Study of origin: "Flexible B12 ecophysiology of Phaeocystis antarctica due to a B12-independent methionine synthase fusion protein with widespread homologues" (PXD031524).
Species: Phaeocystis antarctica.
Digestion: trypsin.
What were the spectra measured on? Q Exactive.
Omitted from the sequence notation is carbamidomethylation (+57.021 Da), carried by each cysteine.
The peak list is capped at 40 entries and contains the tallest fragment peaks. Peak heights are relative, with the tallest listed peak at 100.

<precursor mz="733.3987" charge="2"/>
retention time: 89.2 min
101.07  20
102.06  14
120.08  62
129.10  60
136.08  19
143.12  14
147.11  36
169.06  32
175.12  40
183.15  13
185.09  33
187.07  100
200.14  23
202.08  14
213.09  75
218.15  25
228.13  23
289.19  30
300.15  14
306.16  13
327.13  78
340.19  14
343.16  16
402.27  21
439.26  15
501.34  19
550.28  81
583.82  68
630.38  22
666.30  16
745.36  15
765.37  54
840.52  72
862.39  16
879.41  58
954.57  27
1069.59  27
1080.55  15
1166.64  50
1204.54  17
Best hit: EGLPDNPLEVIAAK
Posterior probability: 0.99
Modified residues: none; Calculated mass: 1464.7824 Da; Precursor mass error: +0.3 ppm; Cleavages seen: 11 of 13; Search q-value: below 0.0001; Protein match: Uncharacterized protein (PANT1444_LOCUS3472, A0A7S0E3T2); Taxon: Phaeocystis antarctica; Stretches of unproven order: E1-G2, P7-L8
Explained peaks:
- 147.11: y1
- 218.15: y2
- 289.19: y3
- 402.27: y4
- 501.34: y5
- 630.38: y6
- 840.52: y8
- 954.57: y9
- 1069.59: y10
- 1166.64: y11
- 583.82: y11^2
- 187.07: b2
- 300.15: b3
- 129.10: y1-H2O
- 200.14: y2-H2O
- 169.06: b2-H2O
- 102.06: a1
- 185.09: internal-PD-CO
- 213.09: internal-PD
- 327.13: internal-PDN
- 340.19: internal-PLE
- 439.26: internal-PLEV
- 666.30: internal-PDNPLE
Probably mixed in: GGLDFLKDDENINSQPFMR (3+, m/z 732.68): y1 175.12, b3 228.13, y2 306.16, b4 343.16, y4 550.28, y6 765.37, y7 879.41, b11 1204.54